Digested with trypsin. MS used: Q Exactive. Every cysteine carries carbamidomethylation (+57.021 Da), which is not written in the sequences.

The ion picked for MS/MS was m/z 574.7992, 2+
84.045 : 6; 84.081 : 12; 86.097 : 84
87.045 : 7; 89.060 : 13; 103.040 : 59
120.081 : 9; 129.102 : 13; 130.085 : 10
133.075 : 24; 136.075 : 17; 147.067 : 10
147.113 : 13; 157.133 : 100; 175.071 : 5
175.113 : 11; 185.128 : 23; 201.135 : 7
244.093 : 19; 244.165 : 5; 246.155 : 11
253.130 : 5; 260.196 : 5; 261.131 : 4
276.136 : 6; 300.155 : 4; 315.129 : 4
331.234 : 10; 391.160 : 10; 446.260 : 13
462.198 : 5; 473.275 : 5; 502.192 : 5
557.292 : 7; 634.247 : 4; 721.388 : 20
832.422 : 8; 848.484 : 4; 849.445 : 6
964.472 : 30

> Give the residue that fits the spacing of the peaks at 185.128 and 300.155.
The distance between the peaks is 115.027, which fits the residue mass of aspartate (D), 115.027.

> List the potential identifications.
AIDQFQDALK
Certainty: 0.99

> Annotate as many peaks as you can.
147.113 y1
260.196 y2
331.234 y3
446.260 y4
721.388 y6
849.445 y7
964.472 y8
185.128 b2
300.155 b3
129.102 y1-H2O
130.085 y1-NH3
557.292 y5-NH3
832.422 y7-NH3
157.133 a2
244.093 internal DQ
276.136 internal QF
315.129 internal QDA
391.160 internal DQF
462.198 internal FQDA
84.045 imm(Q-NH3)
84.081 imm(K-NH3)
86.097 imm(L/I)
120.081 imm(F)

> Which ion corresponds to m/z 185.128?
Assignment for m/z 185.128: b2, i.e. the first 2 residues (AI), charge 1+.